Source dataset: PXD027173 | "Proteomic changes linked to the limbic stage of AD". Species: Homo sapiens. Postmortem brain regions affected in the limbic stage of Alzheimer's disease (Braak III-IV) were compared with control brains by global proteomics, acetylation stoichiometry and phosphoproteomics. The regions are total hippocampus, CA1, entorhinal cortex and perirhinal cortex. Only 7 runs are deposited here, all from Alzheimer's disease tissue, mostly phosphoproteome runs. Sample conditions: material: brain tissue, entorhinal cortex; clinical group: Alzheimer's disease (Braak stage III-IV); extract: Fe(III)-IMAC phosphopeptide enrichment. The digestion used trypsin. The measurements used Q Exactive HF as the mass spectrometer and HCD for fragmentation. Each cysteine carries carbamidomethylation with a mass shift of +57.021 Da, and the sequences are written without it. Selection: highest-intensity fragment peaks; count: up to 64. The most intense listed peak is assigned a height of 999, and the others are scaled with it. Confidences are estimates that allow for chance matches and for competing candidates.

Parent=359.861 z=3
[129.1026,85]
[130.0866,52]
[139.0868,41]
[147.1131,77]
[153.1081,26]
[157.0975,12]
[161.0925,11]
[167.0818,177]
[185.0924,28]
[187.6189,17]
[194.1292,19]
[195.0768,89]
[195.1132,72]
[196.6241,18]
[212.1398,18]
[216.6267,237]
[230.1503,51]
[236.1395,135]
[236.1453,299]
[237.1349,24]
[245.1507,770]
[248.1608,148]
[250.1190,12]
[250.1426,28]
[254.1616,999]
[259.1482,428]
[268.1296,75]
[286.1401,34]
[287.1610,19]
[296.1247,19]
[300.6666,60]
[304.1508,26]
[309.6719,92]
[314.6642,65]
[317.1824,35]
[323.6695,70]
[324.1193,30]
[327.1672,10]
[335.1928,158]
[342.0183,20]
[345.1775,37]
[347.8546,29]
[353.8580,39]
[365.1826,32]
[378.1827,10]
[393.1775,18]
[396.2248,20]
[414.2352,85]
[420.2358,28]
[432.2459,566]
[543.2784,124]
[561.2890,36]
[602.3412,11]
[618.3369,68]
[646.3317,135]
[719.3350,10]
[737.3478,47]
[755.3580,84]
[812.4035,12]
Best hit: RPPS(-h2o)PEPSTK (fairly confident)
Mods: dehydration on S4
Elemental formula: C47H76N14O15
Calculated mass: 1076.5615 Da
Cleavages seen: 7 of 9
Taxon: Homo sapiens
Measured neutral mass: 1076.561 Da
Order not fixed by the main ion series: R1-P2, P3-S4
Identified fragments: 147.11 y1, 248.16 y2, 335.19 y3, 432.25 y4, 216.63 y4++, 561.29 y5, 254.16 b2, 420.24 b4, 259.15 b5++, 646.33 b6, 323.67 b6++, 129.10 y1-H2O, 130.09 y1-NH3, 230.15 y2-H2O, 317.18 y3-H2O, 414.24 y4-H2O, 543.28 y5-H2O, 237.13 b2-NH3, 250.14 b5-H2O++, 314.66 b6-H2O++, 812.40 b8-H2O, 618.34 a6, 353.86 parent-H2O+++, 139.09 int PS(-h2o)-CO, 157.10 int PS-CO, 167.08 int PS(-h2o), 185.09 int PS, 195.11 int PP, 268.13 int PST-H2O, 286.14 int PST, 296.12 int S(-h2o)PE, 393.18 int PS(-h2o)PE